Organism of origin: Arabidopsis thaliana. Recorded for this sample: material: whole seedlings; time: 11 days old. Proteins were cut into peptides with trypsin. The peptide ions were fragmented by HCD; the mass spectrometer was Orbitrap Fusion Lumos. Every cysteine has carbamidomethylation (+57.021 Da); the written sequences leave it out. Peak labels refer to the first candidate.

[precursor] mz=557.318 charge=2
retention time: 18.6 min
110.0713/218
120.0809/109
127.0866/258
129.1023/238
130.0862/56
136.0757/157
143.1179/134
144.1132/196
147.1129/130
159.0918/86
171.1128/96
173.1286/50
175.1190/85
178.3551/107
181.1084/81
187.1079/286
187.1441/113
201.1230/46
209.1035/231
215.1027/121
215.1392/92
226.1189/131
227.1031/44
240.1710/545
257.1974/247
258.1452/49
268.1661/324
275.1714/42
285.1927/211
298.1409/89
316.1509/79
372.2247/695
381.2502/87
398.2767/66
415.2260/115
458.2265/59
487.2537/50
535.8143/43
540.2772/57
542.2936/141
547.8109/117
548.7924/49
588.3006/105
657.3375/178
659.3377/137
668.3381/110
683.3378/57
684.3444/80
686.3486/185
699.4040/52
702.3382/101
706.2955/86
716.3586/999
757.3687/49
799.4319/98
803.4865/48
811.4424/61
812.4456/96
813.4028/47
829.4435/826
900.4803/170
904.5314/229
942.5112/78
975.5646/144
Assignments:
- 147.1129: y1 +K
- 257.1974: b2 +KK
- 372.2247: b3 +D
- 487.2537: b4 +D
- 129.1023: y1-H2O
- 130.0862: y1-NH3
- 398.2767: y4-H2O
- 240.1710: b2-NH3
Top candidate: KKDDPNVGIK 0.90
Modified residues: none; Intensity explained: 20%; Order not shown by the fragments: P5-I9